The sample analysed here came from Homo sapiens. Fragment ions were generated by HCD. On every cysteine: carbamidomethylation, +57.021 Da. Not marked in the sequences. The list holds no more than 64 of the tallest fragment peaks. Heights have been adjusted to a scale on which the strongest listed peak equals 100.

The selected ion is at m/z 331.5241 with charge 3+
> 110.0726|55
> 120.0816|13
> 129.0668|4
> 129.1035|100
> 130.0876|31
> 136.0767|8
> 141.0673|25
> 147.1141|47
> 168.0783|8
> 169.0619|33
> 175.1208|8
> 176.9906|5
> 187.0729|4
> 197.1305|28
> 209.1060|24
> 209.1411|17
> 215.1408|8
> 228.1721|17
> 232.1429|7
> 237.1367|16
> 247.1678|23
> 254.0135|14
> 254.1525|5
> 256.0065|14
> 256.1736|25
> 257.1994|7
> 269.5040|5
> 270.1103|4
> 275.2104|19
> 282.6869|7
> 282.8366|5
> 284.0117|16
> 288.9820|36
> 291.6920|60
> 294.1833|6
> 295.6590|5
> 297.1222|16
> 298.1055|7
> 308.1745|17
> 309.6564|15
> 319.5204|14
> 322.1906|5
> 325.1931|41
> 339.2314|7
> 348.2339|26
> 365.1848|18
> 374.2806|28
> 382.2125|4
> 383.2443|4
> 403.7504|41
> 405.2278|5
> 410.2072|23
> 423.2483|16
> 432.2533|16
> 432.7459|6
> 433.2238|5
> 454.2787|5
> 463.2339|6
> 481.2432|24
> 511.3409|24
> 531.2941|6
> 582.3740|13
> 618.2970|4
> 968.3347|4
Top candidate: [Gln->pyro-Glu]-QGEIAHVKK
Reliability: 99%
Not ruled out: none
Mods: cyclisation to pyroglutamate on the N-terminus
Backbone bonds with an ion: 7 of 8
Protein match: Keratin, type II cytoskeletal 2 epidermal (KRT2, P35908)
Position in protein: 407-415
Protein's organism: Homo sapiens
Residues whose order the peaks leave open: Q1-G2
Identified fragments: y1+ 147.1141, y2+ 275.2104, y3+ 374.2806, y4+ 511.3409, y4++ 256.1736, y5+ 582.3740, y5++ 291.6920, y6++ 348.2339, b2+ 169.0619, b3+ 298.1055, y1-H2O+ 129.1035, y1-NH3+ 130.0876, y2-H2O+ 257.1994, y7-H2O++ 403.7504, a2+ 141.0673, a3+ 270.1103, int. GE 187.0729, int. AH 209.1060, int. HV-CO 209.1411, int. VK 228.1721, int. HV 237.1367, int. AHV 308.1745, int. IAH 322.1906, immonium H 110.0726